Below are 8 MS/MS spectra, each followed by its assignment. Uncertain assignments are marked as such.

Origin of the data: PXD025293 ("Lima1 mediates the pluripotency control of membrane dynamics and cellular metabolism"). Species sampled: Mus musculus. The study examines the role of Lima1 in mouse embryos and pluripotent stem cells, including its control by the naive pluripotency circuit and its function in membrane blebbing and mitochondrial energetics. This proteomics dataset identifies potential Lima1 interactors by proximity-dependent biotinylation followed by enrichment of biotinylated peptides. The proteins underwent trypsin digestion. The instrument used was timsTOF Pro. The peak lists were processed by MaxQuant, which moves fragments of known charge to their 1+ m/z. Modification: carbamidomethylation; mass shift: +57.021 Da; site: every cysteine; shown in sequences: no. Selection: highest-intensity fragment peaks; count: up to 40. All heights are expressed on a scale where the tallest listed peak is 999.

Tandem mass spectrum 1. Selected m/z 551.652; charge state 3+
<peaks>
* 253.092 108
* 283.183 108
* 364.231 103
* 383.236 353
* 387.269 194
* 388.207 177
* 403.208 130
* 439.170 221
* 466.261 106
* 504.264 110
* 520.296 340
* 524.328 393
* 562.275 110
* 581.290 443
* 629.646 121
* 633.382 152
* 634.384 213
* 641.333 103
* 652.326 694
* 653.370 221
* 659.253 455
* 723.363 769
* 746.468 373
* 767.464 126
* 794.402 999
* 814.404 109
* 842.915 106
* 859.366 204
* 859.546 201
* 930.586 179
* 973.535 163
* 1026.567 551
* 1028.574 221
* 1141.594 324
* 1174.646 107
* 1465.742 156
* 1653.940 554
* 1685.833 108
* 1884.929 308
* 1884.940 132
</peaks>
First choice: QILED(-h2o)AAALIIHHVK
Assignment confidence: 45%
Could also be: QILE(-h2o)DAAALIIHHVK (prob. 40%)
Positional isomers that this scan does not fully resolve.
Measured neutral mass: 1651.934 Da
Marked peaks (top candidate):
b8+	794.402
b7+	723.363
b6+	652.326
b5+	581.290
y6+	746.468
y3+	383.236
y4+	520.296
y7+	859.546
y8+	930.586
IHH internal	388.207
y5+	633.382
b4-H2O+	466.261
IIH internal	364.231

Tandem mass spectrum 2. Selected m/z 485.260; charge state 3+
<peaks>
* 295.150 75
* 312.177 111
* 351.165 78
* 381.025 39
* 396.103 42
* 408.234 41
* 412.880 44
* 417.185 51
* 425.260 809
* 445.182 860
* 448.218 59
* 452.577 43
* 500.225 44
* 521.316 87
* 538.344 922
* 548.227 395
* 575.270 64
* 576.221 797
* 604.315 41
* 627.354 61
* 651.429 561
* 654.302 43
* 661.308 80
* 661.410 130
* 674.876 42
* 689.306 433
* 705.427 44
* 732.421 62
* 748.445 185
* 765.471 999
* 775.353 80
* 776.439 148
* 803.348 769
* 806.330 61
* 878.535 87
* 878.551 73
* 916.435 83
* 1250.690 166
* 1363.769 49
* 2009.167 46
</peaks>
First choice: AQKCLEWLIHR
Assignment confidence: 50%
Could also be: none
Measured neutral mass: 1452.758 Da
Marked peaks:
y4+	538.344
y3+	425.260
y2+	312.177
y4-NH3+	521.316
b7+	916.435
y2-NH3+	295.150
y3-NH3+	408.234

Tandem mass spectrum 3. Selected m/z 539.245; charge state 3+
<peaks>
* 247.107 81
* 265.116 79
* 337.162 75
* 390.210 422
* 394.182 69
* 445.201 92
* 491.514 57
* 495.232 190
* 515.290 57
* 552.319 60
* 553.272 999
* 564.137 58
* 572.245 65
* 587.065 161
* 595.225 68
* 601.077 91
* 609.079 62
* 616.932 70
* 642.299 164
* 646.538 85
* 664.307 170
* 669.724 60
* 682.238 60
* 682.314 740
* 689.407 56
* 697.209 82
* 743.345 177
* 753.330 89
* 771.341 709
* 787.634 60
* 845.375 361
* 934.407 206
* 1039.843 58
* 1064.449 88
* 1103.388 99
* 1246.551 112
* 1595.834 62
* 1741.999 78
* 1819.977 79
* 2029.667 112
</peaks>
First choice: AQHGTFEYEYSQR
Assignment confidence: 99%
Could also be: none
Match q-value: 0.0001
Organism: Mus musculus
Measured neutral mass: 1614.713 Da
Order not fixed by the main ion series: A1-H3, S11-R13
Marked peaks:
y4+	553.272
y5+	682.314
b7+	771.341
y3+	390.210
y6+	845.375
b8+	934.407
b5+	495.232
a7+	743.345
y5-H2O+	664.307
b6+	642.299
b7-H2O+	753.330
b3+	337.162
b4+	394.182

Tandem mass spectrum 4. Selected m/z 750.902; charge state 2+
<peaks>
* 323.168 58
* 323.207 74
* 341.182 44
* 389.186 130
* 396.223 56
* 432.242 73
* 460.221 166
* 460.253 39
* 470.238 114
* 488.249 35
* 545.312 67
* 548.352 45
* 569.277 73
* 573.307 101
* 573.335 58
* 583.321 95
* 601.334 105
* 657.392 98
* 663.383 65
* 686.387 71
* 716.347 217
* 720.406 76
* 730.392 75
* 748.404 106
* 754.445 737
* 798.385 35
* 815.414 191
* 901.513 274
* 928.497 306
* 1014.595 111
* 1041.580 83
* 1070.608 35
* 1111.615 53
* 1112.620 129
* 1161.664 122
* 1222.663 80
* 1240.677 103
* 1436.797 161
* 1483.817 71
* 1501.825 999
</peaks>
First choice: M(ox)IQAILVFNNHGK
Assignment confidence: 99%
Could also be: none
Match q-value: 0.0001
Organism: Mus musculus
Measured neutral mass: 1499.789 Da
Order not fixed by the main ion series: M1-I2, N9-K13
Marked peaks:
y8+	928.497
y6+	716.347
y7+	815.414
b4+	460.221
b3+	389.186
y10+	1112.620
y11+	1240.677
b5+	573.307
y9+	1041.580
y5+	569.277
b6+	686.387
a5+	545.312
b4-CH4SO+	396.223
y7-NH3+	798.385

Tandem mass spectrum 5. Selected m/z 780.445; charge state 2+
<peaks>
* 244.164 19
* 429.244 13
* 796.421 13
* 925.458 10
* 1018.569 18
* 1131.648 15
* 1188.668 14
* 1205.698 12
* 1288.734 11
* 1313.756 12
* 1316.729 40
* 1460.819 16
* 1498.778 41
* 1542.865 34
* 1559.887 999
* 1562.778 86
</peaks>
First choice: KYILTIENGVGQPK
Assignment confidence: 60%
Could also be: none
Measured neutral mass: 1558.875 Da
Marked peaks:
prec+	1559.887
b12+	1316.729
y2+	244.164
b10+	1131.648
b11+	1188.668
y4+	429.244
a12+	1288.734

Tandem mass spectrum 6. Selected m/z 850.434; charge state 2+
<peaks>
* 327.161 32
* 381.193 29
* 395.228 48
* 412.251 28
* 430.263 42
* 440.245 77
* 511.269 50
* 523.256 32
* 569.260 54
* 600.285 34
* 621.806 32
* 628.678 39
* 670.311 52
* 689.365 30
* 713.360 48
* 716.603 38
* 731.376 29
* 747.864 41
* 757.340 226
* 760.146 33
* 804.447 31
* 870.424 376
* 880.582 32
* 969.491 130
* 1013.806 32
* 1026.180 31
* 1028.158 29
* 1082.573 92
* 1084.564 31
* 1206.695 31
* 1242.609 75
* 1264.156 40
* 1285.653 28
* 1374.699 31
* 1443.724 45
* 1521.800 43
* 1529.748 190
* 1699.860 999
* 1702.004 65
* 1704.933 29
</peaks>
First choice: GLSSLCLVLSTRPHC
Assignment confidence: 99%
Could also be: none
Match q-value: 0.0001
Organism: Mus musculus
Measured neutral mass: 1698.853 Da
Order not fixed by the main ion series: G1-L2, S3-L5, R12-H14
Marked peaks:
prec+	1699.860
y7+	870.424
y6+	757.340
y13+	1529.748
y8+	969.491
y9+	1082.573
b5-H2O+	440.245
y10+	1242.609
y4+	569.260
y5+	670.311
b7-H2O+	713.360
b14+	1521.800
b6-H2O+	600.285
y10++	621.806
b4-H2O+	327.161
b7+	731.376

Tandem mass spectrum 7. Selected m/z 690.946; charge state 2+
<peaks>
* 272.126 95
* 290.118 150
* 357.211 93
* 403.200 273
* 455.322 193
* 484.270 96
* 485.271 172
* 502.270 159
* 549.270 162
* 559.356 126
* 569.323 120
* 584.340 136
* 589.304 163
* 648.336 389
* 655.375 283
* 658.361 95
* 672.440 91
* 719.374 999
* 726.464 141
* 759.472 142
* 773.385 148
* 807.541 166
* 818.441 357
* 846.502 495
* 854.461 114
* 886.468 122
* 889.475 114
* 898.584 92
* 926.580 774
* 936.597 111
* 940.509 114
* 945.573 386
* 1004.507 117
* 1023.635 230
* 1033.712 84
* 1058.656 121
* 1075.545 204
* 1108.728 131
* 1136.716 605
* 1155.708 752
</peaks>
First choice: SLFLLRPVPILL
Assignment confidence: 55%
Could also be: none
Measured neutral mass: 1379.877 Da
Marked peaks:
b8+	926.580
b10+	1136.716
b9+	1023.635
y4+	455.322
y7+	807.541
a10+	1108.728
a8+	898.584
y9+	1033.712

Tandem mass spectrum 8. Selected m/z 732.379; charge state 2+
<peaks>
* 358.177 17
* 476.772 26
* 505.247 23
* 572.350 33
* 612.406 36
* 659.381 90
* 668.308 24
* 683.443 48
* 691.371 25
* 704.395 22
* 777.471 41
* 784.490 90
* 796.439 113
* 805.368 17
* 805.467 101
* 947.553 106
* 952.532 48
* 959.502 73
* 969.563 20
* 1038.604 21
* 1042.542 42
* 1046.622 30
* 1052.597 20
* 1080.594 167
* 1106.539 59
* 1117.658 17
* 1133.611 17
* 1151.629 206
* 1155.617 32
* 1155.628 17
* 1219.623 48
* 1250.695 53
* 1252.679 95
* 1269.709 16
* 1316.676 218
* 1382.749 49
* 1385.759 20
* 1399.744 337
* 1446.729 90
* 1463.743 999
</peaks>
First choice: FPLM(ox)YHSLNGIR
Assignment confidence: 99%
Could also be: none
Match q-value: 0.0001
Organism: Mus musculus
Measured neutral mass: 1462.743 Da
Order not fixed by the main ion series: L8-R12
Marked peaks:
prec+	1463.743
y11+	1316.676
y7+	796.439
y11-CH4SO+	1252.679
y6+	659.381
y8+	959.502
y9+	1106.539
y10+	1219.623
y9-CH4SO+	1042.542
y5+	572.350
b5+	668.308
b4+	505.247
b6+	805.368
y10-CH4SO+	1155.628